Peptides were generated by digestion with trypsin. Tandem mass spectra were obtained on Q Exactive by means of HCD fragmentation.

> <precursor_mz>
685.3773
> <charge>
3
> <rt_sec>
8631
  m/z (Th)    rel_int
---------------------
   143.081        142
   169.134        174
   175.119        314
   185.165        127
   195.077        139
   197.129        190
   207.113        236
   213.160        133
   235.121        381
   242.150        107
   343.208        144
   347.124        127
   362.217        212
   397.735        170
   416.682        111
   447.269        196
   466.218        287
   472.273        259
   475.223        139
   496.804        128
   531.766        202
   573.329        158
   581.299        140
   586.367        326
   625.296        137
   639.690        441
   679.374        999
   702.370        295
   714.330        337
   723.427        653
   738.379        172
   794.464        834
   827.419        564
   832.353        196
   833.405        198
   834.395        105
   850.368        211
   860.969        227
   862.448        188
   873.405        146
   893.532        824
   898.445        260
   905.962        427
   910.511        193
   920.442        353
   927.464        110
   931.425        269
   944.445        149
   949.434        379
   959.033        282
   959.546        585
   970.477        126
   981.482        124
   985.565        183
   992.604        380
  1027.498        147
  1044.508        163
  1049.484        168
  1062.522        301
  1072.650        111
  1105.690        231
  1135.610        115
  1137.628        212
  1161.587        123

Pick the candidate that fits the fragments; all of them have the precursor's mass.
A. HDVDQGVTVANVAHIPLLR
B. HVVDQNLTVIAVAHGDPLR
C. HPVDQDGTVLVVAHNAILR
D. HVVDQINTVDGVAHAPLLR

C; HPVDQDGTVLVVAHNAILR. Matching b and y ions: 4 for A, 2 for B, 23 for C and 3 for D.

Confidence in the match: 99%
Fragment annotation: y_1+ +R 175.119; y_5+ 586.367; y_6+ +H 723.427; y_6++ 362.217; y_7+ +A 794.464; y_7++ 397.735; y_8+ +V 893.532; y_8++ 447.269; y_9+ +V 992.604; y_9++ 496.804; y_10+ +L 1105.690; y_16++ 860.969; y_17++ +V 910.511; y_18++ +P 959.033; y_18+++ 639.690; b_2+ +HP 235.121; b_8+ 850.368; b_9+ +V 949.434; b_9++ 475.223; b_10+ +L 1062.522; b_10++ 531.766; b_11+ +V 1161.587; b_11++ 581.299; b_16++ 827.419; b_8-H2O+ 832.353; b_8-H2O++ 416.682; b_9-H2O+ 931.425; b_9-H2O++ 466.218; b_10-H2O+ 1044.508; parent-H2O+++ 679.374; int(PV-CO) 169.134; int(VL-CO) 185.165; int(PV) 197.129; int(VL) 213.160